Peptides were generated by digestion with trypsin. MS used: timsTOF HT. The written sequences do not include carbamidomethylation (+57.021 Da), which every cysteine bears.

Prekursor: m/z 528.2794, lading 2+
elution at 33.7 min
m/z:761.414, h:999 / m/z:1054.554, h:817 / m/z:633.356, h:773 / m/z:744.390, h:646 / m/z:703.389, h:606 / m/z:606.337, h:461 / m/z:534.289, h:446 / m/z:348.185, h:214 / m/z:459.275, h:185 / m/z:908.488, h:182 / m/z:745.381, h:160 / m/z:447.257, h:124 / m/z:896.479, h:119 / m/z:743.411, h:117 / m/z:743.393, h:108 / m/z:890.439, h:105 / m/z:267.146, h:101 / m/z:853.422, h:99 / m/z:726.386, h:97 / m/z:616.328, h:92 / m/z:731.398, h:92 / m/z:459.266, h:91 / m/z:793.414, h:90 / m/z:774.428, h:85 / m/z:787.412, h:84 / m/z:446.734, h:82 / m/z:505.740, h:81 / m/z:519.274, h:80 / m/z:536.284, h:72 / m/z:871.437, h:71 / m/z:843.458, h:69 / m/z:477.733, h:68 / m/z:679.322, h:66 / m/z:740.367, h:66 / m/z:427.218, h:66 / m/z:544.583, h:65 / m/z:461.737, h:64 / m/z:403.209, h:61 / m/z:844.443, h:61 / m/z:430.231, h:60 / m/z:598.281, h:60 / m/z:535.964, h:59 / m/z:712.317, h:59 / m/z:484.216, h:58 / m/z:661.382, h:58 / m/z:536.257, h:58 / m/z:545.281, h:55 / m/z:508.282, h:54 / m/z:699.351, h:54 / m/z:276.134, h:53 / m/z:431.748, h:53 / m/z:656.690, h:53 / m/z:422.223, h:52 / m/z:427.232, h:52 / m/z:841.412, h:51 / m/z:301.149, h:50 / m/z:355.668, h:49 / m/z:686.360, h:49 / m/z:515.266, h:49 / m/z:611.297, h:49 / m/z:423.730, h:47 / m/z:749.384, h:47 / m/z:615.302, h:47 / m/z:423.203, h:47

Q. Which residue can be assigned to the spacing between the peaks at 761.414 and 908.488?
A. That is a gap of 147.074, so it matches phenylalanine (F) (residue mass 147.068).

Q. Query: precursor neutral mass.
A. A neutral mass of 1054.544 Da follows from (m/z − 1.00728) × 2.

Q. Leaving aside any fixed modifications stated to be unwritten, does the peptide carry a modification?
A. No.

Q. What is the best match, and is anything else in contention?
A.
* FFQVSVNSK (0.99)

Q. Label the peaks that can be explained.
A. y7 = 761.414, y6 = 633.356, y7-NH3 = 744.390, y5 = 534.289, y3 = 348.185, y8 = 908.488, y4 = 447.257, y7-H2O = 743.411, a2 = 267.146, y6-NH3 = 616.328, precursor-H2O^2+ = 519.274, y4-NH3 = 430.231, int(FQ) = 276.134, int(SVN) = 301.149, b3 = 423.203

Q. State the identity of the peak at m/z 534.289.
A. m/z 534.289 = y5; the last 5 residues (SVNSK), charge 1+.

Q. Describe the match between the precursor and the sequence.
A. Calc. m/z 528.2796, error -0.5 ppm.

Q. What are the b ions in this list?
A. b3.